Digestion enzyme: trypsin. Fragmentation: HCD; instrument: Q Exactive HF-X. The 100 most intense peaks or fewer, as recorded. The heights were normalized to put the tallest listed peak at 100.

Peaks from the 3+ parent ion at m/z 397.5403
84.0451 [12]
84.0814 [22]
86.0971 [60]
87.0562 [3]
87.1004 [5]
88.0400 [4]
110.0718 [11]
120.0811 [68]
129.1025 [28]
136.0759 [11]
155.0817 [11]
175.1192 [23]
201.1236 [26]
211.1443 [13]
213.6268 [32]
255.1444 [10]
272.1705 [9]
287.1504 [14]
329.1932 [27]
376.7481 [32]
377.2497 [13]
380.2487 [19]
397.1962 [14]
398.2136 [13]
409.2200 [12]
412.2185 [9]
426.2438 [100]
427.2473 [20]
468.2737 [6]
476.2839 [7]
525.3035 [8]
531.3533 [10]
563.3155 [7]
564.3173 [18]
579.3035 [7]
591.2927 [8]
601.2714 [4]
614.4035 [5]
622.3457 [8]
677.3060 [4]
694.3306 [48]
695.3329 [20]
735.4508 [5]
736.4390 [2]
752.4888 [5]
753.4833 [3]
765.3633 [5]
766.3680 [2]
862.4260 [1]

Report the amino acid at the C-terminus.
R, that is, arginine.

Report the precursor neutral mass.
1189.599 Da, the result of (m/z minus 1.00728) times 3.

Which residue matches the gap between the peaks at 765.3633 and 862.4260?
The residue matching the gap of 97.0627 is proline (P), residue mass 97.0528.

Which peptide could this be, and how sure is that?
1. FRFQDAPGPR | 99%

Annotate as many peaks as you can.
426.2438 -> y4, 120.0811 -> F immonium, 694.3306 -> b5, 213.6268 -> y4(2+), 329.1932 -> y3, 175.1192 -> y1, 427.2473 -> y4 iso1, 695.3329 -> b5 iso1, 287.1504 -> b2-NH3, 409.2200 -> y4-NH3, 84.0451 -> Q-NH3 immonium, 155.0817 -> internal-PG, 255.1444 -> y2-NH3, 272.1705 -> y2, 579.3035 -> b4, 765.3633 -> b6, 677.3060 -> b5-NH3, 88.0400 -> D immonium, 766.3680 -> b6 iso1, 862.4260 -> b7

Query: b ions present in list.
b4, b5, b6 and b7.

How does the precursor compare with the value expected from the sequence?
Using the theoretical m/z of 397.5404, one obtains an error of -0.1 ppm.

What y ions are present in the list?
y1, y2, y3 and y4.

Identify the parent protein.
Zinc finger protein 263 (Znf263, Q8CF60), residues 49 to 58 (not unique: other genes encoding it, 1).